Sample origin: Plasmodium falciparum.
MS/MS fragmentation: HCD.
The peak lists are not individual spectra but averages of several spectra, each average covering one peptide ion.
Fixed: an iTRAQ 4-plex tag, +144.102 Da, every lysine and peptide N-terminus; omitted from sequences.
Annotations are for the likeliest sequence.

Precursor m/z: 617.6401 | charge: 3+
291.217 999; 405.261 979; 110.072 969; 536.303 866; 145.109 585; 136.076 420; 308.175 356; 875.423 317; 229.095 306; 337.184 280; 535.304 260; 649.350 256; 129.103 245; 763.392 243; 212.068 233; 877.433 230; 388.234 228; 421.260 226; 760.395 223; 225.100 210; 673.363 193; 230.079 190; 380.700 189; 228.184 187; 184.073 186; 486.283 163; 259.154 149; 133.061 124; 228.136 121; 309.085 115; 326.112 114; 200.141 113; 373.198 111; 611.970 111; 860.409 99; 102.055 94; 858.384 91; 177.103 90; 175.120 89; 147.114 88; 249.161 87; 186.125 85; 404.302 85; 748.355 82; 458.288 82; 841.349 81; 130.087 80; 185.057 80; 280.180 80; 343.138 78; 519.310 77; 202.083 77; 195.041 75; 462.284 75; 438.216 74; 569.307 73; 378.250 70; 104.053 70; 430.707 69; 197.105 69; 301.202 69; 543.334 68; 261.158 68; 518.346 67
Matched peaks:
104.053	immonium M
110.072	immonium H
136.076	immonium Y
145.109	tag ion
197.105	SH-CO internal
200.141	IN-CO internal
225.100	SH internal
228.136	IN internal
229.095	NN internal
280.180	a1
291.217	y1
308.175	b1
337.184	y4(2+)
343.138	NNN internal
380.700	y5(2+)
388.234	y2-NH3
405.261	y2
421.260	b2
438.216	y6(2+)
535.304	b3
536.303	y3
611.970	precursor-NH3(3+)
649.350	b4
673.363	y4
760.395	y5
763.392	b5
860.409	b6-NH3
875.423	y6
877.433	b6
Match: YINNNNVDSHMNK
Posterior probability: 99%
Calculated mass: 1849.8985 Da; Matched intensity: 71%; Bonds covered: 12 of 12; Order not fixed by the main ion series: none